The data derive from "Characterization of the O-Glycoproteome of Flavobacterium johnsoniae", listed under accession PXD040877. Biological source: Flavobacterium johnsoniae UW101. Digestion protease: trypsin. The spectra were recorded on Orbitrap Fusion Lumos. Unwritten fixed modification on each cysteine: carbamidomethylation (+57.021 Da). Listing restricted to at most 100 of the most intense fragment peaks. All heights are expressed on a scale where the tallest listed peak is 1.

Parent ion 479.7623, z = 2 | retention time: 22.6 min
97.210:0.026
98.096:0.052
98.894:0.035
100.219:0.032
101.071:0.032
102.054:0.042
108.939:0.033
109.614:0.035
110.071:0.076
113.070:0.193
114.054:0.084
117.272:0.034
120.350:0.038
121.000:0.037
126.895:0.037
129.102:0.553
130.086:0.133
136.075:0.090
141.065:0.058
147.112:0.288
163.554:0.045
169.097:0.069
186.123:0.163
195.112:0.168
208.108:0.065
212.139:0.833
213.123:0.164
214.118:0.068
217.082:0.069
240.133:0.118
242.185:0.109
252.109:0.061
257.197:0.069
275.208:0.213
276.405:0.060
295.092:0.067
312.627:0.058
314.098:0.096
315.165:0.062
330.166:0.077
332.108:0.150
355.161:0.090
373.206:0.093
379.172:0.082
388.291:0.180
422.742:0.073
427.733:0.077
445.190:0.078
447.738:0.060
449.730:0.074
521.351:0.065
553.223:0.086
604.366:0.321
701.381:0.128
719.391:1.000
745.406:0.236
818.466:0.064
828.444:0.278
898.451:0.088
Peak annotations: 147.112 y1 | 275.208 y2 | 388.291 y3 | 604.366 y5 | 719.391 y6 | 818.466 y7 | 141.065 b1 | 240.133 b2 | 355.161 b3 | 129.102 y1-H2O | 130.086 y1-NH3 | 257.197 y2-H2O | 701.381 y6-H2O | 553.223 b5-H2O | 113.070 a1 | 212.139 a2 | 217.082 int. SE | 242.185 int. LK | 314.098 int. DSE-H2O | 330.166 int. SEL | 332.108 int. DSE | 445.190 int. DSEL | 102.054 immonium E
Possible identities:
#1 [+26.0157]-NVDSELKK (highly likely)
Mods: an acetaldehyde adduct on the N-terminus
Matched intensity: 64%
Backbone bonds with an ion: 6 of 7
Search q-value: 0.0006
From protein: Band 7 protein (Fjoh_0860, A5FLN0)
Neutral mass: 957.510 Da
Order not shown by the fragments: S4-E5